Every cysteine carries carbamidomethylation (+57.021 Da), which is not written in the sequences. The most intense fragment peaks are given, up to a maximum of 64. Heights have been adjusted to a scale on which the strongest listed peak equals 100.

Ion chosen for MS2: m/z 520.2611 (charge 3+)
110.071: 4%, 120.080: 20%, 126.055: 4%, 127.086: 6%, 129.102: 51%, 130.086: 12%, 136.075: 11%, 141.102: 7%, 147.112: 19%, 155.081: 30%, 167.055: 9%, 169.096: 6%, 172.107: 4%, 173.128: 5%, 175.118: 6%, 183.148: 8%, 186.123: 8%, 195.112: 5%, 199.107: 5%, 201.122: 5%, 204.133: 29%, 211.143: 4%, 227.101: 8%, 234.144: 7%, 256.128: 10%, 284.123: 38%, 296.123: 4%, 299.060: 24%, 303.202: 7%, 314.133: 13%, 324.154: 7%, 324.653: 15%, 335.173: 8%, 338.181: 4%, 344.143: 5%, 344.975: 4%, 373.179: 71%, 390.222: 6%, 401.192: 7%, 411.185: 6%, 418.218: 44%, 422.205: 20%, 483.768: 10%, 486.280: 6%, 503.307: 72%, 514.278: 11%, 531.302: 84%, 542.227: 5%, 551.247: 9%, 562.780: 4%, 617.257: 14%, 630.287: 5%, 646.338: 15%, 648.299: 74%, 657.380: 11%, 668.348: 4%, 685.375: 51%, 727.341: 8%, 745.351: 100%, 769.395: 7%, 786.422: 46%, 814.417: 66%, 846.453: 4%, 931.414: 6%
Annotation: 147.112: y1+, 204.133: y2+, 335.173: y3+, 422.205: y4+, 551.247: y5+, 648.299: y6+, 324.653: y6++, 745.351: y7+, 373.179: y7++, 931.414: y9+, 418.218: b3+, 531.302: b4+, 685.375: b6+, 814.417: b7+, 129.102: y1-H2O+, 130.086: y1-NH3+, 186.123: y2-H2O+, 630.287: y6-H2O+, 727.341: y7-H2O+, 401.192: b3-NH3+, 514.278: b4-NH3+, 668.348: b6-NH3+, 390.222: a3+, 503.307: a4+, 657.380: a6+, 786.422: a7+, 127.086: int(PG-CO), 155.081: int(PG), 183.148: int(LP-CO), 195.112: int(PP), 199.107: int(EP-CO), 211.143: int(LP), 227.101: int(EP), 284.123: int(PGE), 296.123: int(PES-H2O), 314.133: int(PES), 324.154: int(EPP), 411.185: int(PPES), 542.227: int(PPESM), 120.080: imm(F)
Best match: RFNLPGEPPESMGK
Confidence: 0.99
Mods: none
Molecular formula: C68H107N19O21S
Error: +0.3 ppm
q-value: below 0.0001
Protein's organism: Sparus aurata
Precursor neutral mass: 1557.761 Da
Residues whose order the peaks leave open: R1-N3

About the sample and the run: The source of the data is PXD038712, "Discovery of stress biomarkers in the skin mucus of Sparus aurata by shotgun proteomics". Sampled organism(s): Sparus aurata. The digesting enzyme was trypsin. MS instrument: Q Exactive.